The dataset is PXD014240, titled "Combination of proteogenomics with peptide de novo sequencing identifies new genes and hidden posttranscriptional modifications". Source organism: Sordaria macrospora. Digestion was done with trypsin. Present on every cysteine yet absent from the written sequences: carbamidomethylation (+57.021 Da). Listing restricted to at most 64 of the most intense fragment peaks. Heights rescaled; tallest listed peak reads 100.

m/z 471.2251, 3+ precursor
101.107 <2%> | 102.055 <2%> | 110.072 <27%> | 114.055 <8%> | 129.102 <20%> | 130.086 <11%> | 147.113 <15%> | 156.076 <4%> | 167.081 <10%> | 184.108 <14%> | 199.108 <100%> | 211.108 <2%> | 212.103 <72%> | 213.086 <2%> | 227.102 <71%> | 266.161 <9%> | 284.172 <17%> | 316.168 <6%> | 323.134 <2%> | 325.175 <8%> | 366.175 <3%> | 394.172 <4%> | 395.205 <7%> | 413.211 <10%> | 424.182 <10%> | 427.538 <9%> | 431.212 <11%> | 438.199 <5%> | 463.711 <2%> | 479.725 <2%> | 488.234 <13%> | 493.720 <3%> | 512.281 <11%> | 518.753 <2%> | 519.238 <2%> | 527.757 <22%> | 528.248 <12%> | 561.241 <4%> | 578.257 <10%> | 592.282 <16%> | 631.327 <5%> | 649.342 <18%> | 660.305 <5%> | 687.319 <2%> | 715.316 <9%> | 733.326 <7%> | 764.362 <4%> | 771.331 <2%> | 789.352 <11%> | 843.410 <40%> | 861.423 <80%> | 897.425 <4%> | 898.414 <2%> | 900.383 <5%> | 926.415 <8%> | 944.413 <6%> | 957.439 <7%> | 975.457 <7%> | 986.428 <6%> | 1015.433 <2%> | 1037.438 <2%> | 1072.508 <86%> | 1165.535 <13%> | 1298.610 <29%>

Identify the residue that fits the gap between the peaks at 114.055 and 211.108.
Delta = 97.053; match: proline (P) (residue mass 97.053).

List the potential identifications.
[+42.0106]-APEPNPDHVEHK
P(correct): 99%
Could also be: none

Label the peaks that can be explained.
| m/z | ion |
|---|---|
| 147.113 | y1+ |
| 284.172 | y2+ |
| 413.211 | y3+ |
| 512.281 | y4+ |
| 649.342 | y5+ |
| 325.175 | y5++ |
| 764.362 | y6+ |
| 861.423 | y7+ |
| 431.212 | y7++ |
| 975.457 | y8+ |
| 488.234 | y8++ |
| 1072.508 | y9+ |
| 1298.610 | y11+ |
| 114.055 | b1+ |
| 211.108 | b2+ |
| 900.383 | b8+ |
| 129.102 | y1-H2O+ |
| 130.086 | y1-NH3+ |
| 266.161 | y2-H2O+ |
| 395.205 | y3-H2O+ |
| 631.327 | y5-H2O+ |
| 316.168 | y5-H2O++ |
| 843.410 | y7-H2O+ |
| 957.439 | y8-H2O+ |
| 479.725 | y8-NH3++ |
| 527.757 | y9-H2O++ |
| 528.248 | y9-NH3++ |
| 592.282 | y10-H2O++ |
| 184.108 | int(PN-CO) |
| 199.108 | int(PE-CO) |
| 212.103 | int(PN) |
| 213.086 | int(PD) |
| 227.102 | int(PE) |
| 366.175 | int(HVE) |
| 424.182 | int(PNPD) |
| 438.199 | int(PEPN) |
| 561.241 | int(PNPDH) |
| 578.257 | int(PDHVE) |
| 660.305 | int(PNPDHV) |
| 715.316 | int(PDHVEH) |
| 101.107 | immonium K |
| 102.055 | immonium E |
| 110.072 | immonium H |

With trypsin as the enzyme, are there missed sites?
No site was missed.

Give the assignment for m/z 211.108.
Ion: b2+. m/z: 211.108. Corresponds to the first 2 residues (AP), charge 1+.

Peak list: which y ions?
y1, y2, y3, y4, y5, y6, y7, y8, y9 and y11.